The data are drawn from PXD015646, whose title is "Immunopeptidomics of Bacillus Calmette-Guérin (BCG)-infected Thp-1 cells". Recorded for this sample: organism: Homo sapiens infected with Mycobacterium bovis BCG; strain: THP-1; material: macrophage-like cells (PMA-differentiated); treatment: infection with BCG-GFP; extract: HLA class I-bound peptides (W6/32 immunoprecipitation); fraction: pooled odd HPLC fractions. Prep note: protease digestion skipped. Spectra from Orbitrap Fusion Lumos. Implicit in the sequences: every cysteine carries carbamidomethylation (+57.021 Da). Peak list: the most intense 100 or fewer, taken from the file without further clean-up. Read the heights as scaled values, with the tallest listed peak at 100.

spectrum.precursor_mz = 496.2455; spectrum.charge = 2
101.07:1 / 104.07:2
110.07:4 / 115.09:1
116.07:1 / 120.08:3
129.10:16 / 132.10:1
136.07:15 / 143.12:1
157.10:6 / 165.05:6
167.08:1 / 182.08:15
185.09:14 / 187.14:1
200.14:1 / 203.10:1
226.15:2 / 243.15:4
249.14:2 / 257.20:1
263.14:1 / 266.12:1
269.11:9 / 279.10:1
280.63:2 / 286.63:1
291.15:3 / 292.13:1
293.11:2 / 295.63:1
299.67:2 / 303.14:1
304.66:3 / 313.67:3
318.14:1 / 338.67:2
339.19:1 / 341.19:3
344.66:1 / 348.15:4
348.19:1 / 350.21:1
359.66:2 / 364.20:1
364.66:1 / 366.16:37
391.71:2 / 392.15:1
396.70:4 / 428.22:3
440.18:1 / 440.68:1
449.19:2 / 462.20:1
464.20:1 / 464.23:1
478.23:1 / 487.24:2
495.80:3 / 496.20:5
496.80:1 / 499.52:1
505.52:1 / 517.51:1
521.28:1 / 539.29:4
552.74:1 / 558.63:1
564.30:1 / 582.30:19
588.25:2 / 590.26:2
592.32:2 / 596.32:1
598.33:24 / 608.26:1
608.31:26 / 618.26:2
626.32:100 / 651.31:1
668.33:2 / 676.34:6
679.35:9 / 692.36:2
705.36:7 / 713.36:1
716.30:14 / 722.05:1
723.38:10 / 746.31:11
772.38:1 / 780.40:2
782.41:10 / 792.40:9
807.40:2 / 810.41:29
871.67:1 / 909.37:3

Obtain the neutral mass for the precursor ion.
990.476 Da [(m/z − 1.00728) × 2].

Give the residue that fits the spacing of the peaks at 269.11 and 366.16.
For a gap of 97.05, the match is proline (P), with residue mass 97.05.

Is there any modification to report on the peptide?
No, nothing to report.

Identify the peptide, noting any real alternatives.
SPRSPTPSY
Est. probability: 99%

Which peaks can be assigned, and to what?
136.07: imm. Y | 157.10: a2 | 167.08: b2-H2O | 182.08: y1 | 185.09: b2 | 263.14: b5²⁺ | 269.11: y2 | 304.66: b6-H2O²⁺ | 313.67: b6²⁺ | 341.19: b3 | 348.15: y3-H2O | 366.16: y3 | 396.70: b8-H2O²⁺ | 428.22: b4 | 487.24: prec-H2O²⁺ | 539.29: int PRSPT | 598.33: a6 | 608.31: b6-H2O | 626.32: b6 | 705.36: b7-H2O | 723.38: b7 | 782.41: a8 | 792.40: b8-H2O | 807.40: y7 | 810.41: b8

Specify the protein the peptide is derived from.
Microtubule-associated serine/threonine-protein kinase 4 (MAST4, O15021, Homo sapiens), residues 1306 to 1314.

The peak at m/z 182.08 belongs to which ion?
m/z: 182.08 | Ion: y1 | Description: the last residue (Y), charge 1+

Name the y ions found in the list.
y1, y2, y3 and y7.